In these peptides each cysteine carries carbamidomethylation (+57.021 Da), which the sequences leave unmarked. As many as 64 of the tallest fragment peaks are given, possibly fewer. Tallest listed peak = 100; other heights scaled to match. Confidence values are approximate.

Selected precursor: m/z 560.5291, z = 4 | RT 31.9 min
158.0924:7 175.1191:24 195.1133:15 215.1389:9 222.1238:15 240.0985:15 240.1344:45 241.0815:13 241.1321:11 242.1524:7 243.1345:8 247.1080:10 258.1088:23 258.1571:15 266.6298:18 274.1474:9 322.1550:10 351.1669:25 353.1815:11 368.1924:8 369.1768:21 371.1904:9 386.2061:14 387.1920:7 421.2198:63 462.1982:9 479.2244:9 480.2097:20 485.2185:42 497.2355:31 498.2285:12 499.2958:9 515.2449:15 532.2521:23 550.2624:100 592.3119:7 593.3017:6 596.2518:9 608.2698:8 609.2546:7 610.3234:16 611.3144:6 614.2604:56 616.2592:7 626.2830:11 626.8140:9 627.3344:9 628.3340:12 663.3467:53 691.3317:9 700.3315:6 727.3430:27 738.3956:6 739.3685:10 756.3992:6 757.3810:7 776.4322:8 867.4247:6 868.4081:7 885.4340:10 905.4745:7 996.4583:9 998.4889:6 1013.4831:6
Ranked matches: {"EKEQLQEEKQELLEYM[Oxidation]R": 0.99}
Calculated monoisotopic mass: 2238.0838 Da; Mass error: +1.6 ppm; Intensity explained: 74%; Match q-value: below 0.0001; Protein: Calcium-binding and coiled-coil domain-containing protein 1 (CALCOCO1, Q9P1Z2); Taxon: Homo sapiens; Precursor neutral mass: 2238.087 Da; Order not shown by the fragments: E1-E3, E8-E11
Assigned peaks: 158.0924 is y(1)-NH3 | 175.1191 is y(1) | 215.1389 is int(EL-CO) | 240.0985 is int(EQ-H2O) | 240.1344 is b(2)-H2O | 242.1524 is int(QL) | 243.1345 is int(EL) | 258.1088 is int(EQ) | 258.1571 is y(2)-CH4SO | 322.1550 is y(2) | 353.1815 is int(EQL-H2O) | 368.1924 is int(KEQ-H2O) | 369.1768 is b(3)-H2O | 371.1904 is int(EQL) | 386.2061 is int(KEQ) | 387.1920 is b(3) | 421.2198 is y(3)-CH4SO | 485.2185 is y(3) | 497.2355 is b(4)-H2O | 498.2285 is b(4)-NH3 | 515.2449 is b(4) | 550.2624 is y(4)-CH4SO | 596.2518 is y(4)-H2O | 610.3234 is b(5)-H2O | 611.3144 is b(5)-NH3 | 614.2604 is y(4) | 626.8140 is b(10)-H2O++ | 628.3340 is b(5) | 663.3467 is y(5)-CH4SO | 691.3317 is b(11)-H2O++ | 700.3315 is b(11)++ | 727.3430 is y(5) | 739.3685 is b(6)-NH3 | 756.3992 is b(6) | 776.4322 is y(6)-CH4SO | 867.4247 is b(7)-H2O | 868.4081 is b(7)-NH3 | 885.4340 is b(7) | 905.4745 is y(7)-CH4SO | 996.4583 is b(8)-H2O

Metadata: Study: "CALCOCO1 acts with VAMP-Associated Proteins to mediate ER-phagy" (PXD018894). The sample derives from Homo sapiens. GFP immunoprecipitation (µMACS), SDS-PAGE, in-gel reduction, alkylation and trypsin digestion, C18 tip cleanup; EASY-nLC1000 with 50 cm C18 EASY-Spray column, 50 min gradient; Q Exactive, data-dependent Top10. The sample: strain: Flp-In T-REx HEK293; material: cell lysate; genotype: stable expression of EGFP-CALCOCO1; treatment: bait: EGFP-CALCOCO1; extract: GFP immunoprecipitate. Protease for the digest: trypsin. Note that the data were acquired on Q Exactive with HCD fragmentation.